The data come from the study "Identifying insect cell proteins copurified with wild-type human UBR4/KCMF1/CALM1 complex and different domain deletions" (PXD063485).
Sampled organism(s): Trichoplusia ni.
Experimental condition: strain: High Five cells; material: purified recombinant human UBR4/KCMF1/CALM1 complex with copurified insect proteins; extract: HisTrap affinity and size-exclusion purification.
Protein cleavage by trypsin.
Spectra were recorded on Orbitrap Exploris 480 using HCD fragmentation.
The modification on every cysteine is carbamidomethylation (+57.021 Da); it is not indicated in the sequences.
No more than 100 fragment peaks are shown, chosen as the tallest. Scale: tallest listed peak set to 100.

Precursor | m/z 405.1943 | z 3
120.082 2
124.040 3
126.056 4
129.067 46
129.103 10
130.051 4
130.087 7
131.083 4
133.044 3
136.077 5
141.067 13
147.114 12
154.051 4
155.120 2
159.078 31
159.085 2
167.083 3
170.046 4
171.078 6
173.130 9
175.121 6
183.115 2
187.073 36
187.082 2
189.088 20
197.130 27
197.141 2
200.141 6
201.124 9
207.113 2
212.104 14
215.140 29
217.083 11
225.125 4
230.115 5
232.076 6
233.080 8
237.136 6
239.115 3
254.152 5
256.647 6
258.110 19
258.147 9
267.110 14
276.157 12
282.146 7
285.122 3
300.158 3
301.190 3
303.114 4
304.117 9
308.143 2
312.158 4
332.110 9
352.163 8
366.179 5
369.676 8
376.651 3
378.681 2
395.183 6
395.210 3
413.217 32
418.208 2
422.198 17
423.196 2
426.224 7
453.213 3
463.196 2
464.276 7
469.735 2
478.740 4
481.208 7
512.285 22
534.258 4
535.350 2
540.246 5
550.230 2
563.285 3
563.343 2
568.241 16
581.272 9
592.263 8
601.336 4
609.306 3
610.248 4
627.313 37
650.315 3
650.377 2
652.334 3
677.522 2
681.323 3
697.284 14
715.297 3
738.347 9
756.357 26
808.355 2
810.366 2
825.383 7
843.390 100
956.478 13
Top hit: AGEISEDVHEK
Confidence: high, 99%
Formula: C50H80N14O21 | Explained intensity: 66% | Backbone bonds with an ion: 9 of 10 | Protein: Ankyrin-1-like isoform X1 (LOC113497879, A0A7E5VYS0) | Species: Trichoplusia ni | Precursor neutral mass: 1212.561 Da | Residues the ladder does not order: A1-G2
Matched peaks:
mz,ion
843.390,y7
129.067,b2
627.313,y5
187.073,GE internal
413.217,y3
159.078,GE-CO internal
756.357,y6
512.285,y4
189.088,SE-CO internal
258.110,b3
422.198,y7^2
267.110,HE internal
956.478,y8
276.157,y2
147.114,y1
217.083,SE internal
129.103,y1-H2O
258.147,y2-H2O
738.347,y6-H2O
332.110,SED internal
173.130,IS-CO internal
201.124,IS internal
352.163,DVH internal
369.676,y6-H2O^2
481.208,EDVH internal
130.087,y1-NH3
282.146,GEI-H2O internal
825.383,y7-H2O
237.136,VH internal
256.647,y4^2
230.115,a3
366.179,VHE internal
534.258,y9-H2O^2
478.740,y8^2
300.158,GEI internal
239.115,HE-CO internal
609.306,y5-H2O
395.210,y3-H2O
378.681,y6^2
207.113,y3^2
469.735,y8-H2O^2
183.115,IS-H2O internal